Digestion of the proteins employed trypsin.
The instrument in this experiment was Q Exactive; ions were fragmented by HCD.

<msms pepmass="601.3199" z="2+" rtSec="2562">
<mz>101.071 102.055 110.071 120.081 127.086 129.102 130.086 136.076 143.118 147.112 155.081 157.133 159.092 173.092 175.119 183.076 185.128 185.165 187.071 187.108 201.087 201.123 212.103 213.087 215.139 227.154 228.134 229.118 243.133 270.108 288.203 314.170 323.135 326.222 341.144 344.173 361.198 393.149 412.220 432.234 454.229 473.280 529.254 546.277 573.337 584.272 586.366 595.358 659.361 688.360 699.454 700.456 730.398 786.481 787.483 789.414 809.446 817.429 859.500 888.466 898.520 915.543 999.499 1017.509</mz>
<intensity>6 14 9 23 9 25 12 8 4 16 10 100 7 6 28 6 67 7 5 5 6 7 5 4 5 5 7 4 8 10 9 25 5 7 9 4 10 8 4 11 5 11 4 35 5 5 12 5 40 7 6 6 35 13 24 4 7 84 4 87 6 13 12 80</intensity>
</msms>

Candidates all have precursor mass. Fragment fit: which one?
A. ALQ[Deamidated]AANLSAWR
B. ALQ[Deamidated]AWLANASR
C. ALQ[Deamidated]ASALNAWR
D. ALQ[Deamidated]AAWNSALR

The answer is C, ALQ[Deamidated]ASALNAWR.

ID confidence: very high
Fragment assignments: 157.133 [a2], 159.092 [immonium W], 173.092 [internal-Q[Deamidated]A-28], 175.119 [y1], 185.128 [b2], 201.087 [internal-Q[Deamidated]A], 215.139 [internal-LQ[Deamidated]-28], 228.134 [internal-LN], 243.133 [internal-LQ[Deamidated]], 314.170 [b3], 344.173 [y2-17], 361.198 [y2], 432.234 [y3], 454.229 [b5-18], 529.254 [y4-17], 546.277 [y4], 659.361 [y5], 730.398 [y6], 817.429 [y7], 888.466 [y8], 999.499 [y9-18], 1017.509 [y9]